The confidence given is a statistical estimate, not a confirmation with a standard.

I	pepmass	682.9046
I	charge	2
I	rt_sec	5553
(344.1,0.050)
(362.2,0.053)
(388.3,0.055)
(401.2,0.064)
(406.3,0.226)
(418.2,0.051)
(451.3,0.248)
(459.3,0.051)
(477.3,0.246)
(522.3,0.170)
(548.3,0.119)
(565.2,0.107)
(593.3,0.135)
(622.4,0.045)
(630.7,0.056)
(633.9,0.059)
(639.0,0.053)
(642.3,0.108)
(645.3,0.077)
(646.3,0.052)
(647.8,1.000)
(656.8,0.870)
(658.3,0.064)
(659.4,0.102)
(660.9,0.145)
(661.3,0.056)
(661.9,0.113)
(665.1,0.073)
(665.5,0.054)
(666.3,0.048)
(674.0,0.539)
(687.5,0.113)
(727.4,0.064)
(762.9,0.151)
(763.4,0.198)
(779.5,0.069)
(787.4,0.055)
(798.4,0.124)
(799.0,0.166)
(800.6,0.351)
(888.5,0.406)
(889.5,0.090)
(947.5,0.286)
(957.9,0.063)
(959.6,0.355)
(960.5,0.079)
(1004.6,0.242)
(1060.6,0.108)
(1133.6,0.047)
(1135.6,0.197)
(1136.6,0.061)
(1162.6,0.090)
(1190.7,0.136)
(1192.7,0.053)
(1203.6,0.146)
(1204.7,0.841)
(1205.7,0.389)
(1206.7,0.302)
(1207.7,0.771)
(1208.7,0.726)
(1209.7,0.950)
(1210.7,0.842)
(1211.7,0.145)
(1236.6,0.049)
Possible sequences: {"(tmtpro)-TAPLLFGWR": "99%"}
Mods: a TMTpro tag on the N-terminus
Molecular formula: C60[13C]7H102N14[15N]2O14
Monoisotopic mass: 1363.7937 Da
Mass error: +0.7 ppm
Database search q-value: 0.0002
Neutral mass: 1363.795 Da
Order not shown by the fragments: P3-L4
Labelled peaks:
344.1,y2-NH3
401.2,y3-NH3
406.3,b1
418.2,y3
459.3,b2-H2O
477.3,b2
548.3,y4-NH3
565.2,y4
661.3,y5-NH3
674.0,precursor-H2O++
687.5,b4
800.6,b5
888.5,y7
889.5,y7 13C
947.5,b6
959.6,y8
960.5,y8 13C
1004.6,b7
1190.7,b8

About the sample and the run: Sample species: Streptomyces formicae. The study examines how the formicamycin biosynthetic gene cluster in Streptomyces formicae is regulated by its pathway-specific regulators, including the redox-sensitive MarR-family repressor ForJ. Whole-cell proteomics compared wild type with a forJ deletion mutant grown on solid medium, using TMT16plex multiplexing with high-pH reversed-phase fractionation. Experimental condition: material: whole-cell biomass; medium: SFM agar; time: 5 days growth. Digest: trypsin. The instrument in this experiment was Orbitrap Eclipse; ions were fragmented by CID. The fragment scans are low resolution (about ±0.5 m/z).